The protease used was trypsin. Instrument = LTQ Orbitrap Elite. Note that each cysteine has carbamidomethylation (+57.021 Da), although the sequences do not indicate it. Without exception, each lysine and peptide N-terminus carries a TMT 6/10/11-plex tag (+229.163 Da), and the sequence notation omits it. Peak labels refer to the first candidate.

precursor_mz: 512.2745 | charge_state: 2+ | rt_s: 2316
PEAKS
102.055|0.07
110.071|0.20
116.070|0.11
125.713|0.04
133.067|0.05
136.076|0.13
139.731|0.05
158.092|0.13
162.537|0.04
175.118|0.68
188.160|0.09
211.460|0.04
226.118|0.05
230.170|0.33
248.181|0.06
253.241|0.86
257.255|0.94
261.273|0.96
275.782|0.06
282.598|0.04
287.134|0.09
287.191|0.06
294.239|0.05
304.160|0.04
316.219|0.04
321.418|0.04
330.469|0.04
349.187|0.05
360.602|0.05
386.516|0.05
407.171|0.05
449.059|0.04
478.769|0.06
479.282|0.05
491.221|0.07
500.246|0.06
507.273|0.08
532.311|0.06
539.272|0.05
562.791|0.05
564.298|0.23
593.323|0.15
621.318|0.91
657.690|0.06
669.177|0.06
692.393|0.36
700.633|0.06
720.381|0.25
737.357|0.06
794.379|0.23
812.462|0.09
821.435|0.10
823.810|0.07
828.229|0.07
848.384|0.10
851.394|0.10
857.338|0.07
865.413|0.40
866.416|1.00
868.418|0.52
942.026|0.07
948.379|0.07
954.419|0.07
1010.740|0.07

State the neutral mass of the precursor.
1022.534 Da, from (m/z − 1.00728) × 2.

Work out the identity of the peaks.
175.12  y1 +R
304.16  y2 +E
737.36  y7
287.19  b1 +G
507.27  b3 +GY
564.30  b4 +G
621.32  b5 +G
720.38  b6 +V
158.09  y1-NH3
287.13  y2-NH3
500.25  y5-NH3
316.22  a2
479.28  a3
593.32  a5
692.39  a6
102.06  imm E
136.08  imm Y
230.17  intact tag

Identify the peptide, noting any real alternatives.
GGYGGVER
Conf.: high, 98%

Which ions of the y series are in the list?
y1, y2 and y7.